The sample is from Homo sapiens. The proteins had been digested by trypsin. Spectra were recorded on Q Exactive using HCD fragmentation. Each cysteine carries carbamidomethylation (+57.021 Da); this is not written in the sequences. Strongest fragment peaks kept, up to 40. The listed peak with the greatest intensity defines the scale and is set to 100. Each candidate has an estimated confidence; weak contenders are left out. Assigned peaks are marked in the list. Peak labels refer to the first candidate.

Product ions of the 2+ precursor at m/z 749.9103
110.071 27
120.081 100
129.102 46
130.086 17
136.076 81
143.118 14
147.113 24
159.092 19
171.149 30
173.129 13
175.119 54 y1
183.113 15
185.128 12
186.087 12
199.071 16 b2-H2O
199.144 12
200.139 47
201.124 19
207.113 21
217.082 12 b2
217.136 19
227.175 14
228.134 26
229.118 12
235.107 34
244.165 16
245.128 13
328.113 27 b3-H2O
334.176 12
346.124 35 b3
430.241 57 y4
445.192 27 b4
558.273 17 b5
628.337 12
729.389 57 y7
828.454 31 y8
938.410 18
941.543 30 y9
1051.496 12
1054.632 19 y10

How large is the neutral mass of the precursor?
Using (m/z − 1.00728) × 2, the mass is 1497.806 Da.

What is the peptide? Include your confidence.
{"DTEVLLVGLEPGTR": 0.99}